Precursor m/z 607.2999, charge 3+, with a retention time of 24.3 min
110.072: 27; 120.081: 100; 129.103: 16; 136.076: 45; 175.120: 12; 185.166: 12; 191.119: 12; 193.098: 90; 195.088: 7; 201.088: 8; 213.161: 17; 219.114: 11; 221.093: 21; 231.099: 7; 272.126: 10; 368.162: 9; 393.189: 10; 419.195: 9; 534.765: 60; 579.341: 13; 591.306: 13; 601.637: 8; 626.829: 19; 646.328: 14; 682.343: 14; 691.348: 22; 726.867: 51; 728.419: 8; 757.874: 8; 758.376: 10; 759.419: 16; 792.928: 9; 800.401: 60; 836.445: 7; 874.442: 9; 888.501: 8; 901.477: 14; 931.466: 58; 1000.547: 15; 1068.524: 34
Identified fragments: 120.081 -> imm. F, 193.098 -> a2, 534.765 -> y9²⁺, 800.401 -> y14²⁺, 931.466 -> y8, 726.867 -> y13²⁺, 136.076 -> imm. Y, 1068.524 -> y9, 110.072 -> imm. H, 691.348 -> y12²⁺, 221.093 -> b2, 626.829 -> y11²⁺, 759.419 -> y6, 682.343 -> y12-H2O²⁺, 646.328 -> y5, 591.306 -> y10²⁺, 175.120 -> y1, 191.119 -> FA-CO internal, 219.114 -> FA internal, 272.126 -> AEA internal, 368.162 -> b3, 419.195 -> FAEA internal, 874.442 -> y7, 201.088 -> AE internal, 195.088 -> HG internal
First choice: GYFAEALHGDLSQQQR - very high
Error: +7.1 ppm
Observed mass: 1818.878 Da
Order not fixed by the main ion series: G1-Y2, S12-Q15

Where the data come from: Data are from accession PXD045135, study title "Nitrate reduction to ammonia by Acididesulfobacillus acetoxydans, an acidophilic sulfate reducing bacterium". Sample species: Acididesulfobacillus acetoxydans. Recorded for this sample: strain: DSM 29876; material: cells; medium: anoxic basal medium with glycerol and yeast extract; time: mid-exponential phase; treatment: nitrate as electron acceptor (20 mM nitrate). Proteins were subjected to digestion with trypsin. Spectra were recorded on Orbitrap Exploris 480 using HCD fragmentation.